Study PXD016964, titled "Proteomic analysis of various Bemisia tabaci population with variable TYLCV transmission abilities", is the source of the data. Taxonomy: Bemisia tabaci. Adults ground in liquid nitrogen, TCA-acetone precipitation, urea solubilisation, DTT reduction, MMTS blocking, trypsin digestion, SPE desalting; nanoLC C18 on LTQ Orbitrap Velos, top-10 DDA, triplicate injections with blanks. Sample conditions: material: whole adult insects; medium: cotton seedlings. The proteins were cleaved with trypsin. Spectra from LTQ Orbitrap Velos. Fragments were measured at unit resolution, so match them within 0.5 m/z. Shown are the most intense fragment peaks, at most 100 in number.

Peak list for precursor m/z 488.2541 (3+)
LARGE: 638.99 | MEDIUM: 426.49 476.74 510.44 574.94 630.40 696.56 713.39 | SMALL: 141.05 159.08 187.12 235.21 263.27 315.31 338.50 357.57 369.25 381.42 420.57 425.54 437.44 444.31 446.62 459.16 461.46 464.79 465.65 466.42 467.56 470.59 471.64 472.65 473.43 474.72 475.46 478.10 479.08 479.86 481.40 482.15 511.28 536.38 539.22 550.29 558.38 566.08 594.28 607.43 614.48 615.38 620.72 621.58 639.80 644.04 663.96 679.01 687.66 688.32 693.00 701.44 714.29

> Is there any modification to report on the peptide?
Nope.

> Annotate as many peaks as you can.
425.54 y7^2; 474.72 y8^2 +V; 510.44 y9^2 +A; 574.94 y10^2 +E; 638.99 y11^2 +Q; 426.49 y11^3; 696.56 y12^2 +D; 187.12 b2 +AD; 614.48 b6; 615.38 b6 M+1

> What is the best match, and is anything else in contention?
ADQEAVLEAFNKK
Posterior probability: 99%

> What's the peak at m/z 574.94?
mz=574.94; ion=y10^2; description=the last 10 residues (EAVLEAFNKK), charge 2+

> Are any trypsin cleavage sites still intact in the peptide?
Missed sites: 1, after K12.